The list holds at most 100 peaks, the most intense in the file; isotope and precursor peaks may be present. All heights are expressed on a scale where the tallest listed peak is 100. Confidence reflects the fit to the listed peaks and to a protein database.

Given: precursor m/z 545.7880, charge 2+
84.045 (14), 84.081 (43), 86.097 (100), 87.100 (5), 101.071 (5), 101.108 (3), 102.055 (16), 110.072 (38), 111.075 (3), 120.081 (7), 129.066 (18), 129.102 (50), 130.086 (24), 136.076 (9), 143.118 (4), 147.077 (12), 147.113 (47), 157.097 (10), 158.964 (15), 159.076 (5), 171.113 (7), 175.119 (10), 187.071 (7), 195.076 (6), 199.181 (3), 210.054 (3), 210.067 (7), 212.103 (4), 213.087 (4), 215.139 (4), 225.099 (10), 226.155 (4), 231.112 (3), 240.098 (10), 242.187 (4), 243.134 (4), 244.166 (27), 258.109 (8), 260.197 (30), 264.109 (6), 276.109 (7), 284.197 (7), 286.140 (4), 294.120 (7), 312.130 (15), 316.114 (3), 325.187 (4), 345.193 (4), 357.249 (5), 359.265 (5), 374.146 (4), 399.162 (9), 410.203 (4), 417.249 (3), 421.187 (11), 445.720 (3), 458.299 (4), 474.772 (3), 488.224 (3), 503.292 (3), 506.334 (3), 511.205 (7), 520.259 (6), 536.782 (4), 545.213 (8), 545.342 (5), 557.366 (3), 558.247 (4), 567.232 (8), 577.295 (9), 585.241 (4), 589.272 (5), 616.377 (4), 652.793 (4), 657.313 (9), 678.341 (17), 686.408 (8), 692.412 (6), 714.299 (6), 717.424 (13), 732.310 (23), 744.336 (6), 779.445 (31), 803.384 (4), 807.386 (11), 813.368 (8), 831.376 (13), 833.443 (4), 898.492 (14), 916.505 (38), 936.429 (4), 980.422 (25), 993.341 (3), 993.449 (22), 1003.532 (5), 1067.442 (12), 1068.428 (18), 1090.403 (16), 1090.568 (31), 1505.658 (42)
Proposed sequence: SSHSWFVLK
Confidence: near certain
PTMs: none | Chemical formula: C52H75N13O13 | Theoretical neutral mass: 1089.5607 Da | Precursor mass error: +0.7 ppm | Bond coverage: 8 of 8 | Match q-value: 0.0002 | Protein match: Sulfurtransferase (NVIE_000340, A0A060HM05) | Protein positions: 270-278
Identified fragments:
- 84.08: K-NH3 immonium
- 86.10: L/I immonium
- 87.10: L/I immonium M+1
- 101.11: K immonium
- 110.07: H immonium
- 111.08: H immonium M+1
- 120.08: F immonium
- 129.10: y1-H2O
- 130.09: y1-NH3
- 147.08: a2
- 147.11: y1
- 242.19: y2-H2O
- 260.20: y2
- 294.12: b3-H2O
- 312.13: b3
- 359.27: y3
- 399.16: b4
- 421.19: int SWF
- 506.33: y4
- 520.26: int SWFV
- 536.78: precursor-H2O++
- 558.25: int HSWF
- 567.23: b5-H2O
- 585.24: b5
- 692.41: y5
- 714.30: b6-H2O
- 732.31: b6
- 779.45: y6
- 803.38: a7
- 813.37: b7-H2O
- 831.38: b7
- 898.49: y7-H2O
- 916.51: y7
- 1003.53: y8
- 1090.57: precursor

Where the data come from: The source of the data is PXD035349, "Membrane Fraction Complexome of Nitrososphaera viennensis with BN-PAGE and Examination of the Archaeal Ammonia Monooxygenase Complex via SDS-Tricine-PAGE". The sample comes from Nitrososphaera viennensis EN76. Experimental condition: strain: EN76; material: membrane fraction; medium: freshwater medium with ammonium chloride and pyruvate; setting: continuous bioreactor culture; extract: n-dodecyl-beta-D-maltoside solubilised membrane proteins, gel bands. The digest was prepared with trypsin. The experiment used Q Exactive HF as its mass spectrometer. Fragment m/z values are singly charged equivalents where a charge could be assigned, and as recorded otherwise.